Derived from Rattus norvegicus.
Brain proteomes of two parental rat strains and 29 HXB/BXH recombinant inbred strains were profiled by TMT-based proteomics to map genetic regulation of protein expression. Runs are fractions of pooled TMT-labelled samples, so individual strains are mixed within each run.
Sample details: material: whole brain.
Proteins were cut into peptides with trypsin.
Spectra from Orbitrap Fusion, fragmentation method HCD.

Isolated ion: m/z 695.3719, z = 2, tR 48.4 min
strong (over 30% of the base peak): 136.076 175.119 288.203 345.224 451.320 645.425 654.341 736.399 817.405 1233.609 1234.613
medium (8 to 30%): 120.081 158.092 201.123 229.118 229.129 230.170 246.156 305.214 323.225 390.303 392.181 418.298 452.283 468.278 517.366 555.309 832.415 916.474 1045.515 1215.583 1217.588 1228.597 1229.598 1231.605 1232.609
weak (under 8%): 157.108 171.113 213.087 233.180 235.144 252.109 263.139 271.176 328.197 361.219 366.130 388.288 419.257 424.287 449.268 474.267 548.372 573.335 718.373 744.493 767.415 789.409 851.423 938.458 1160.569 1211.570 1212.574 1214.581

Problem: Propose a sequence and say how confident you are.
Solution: [TMTpro]-FSDYVEVAR
Assignment confidence: 99%

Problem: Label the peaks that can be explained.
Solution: immonium F = 120.081, immonium Y = 136.076, y1-H2O+ = 157.108, y1-NH3+ = 158.092, VA internal = 171.113, y1+ = 175.119, VE-CO internal = 201.123, VE internal = 229.118, y2-NH3+ = 229.129, YV-CO internal = 235.144, y2+ = 246.156, YV internal = 263.139, cleaved tag = 305.214, y3-NH3+ = 328.197, y3+ = 345.224, SDY internal = 366.130, YVE internal = 392.181, a1+ = 424.287, b1+ = 452.283, y4+ = 474.267, y5+ = 573.335, b3+ = 654.341, y6+ = 736.399, a4+ = 789.409, b4+ = 817.405, y7+ = 851.423, b5+ = 916.474, y8+ = 938.458, b6+ = 1045.515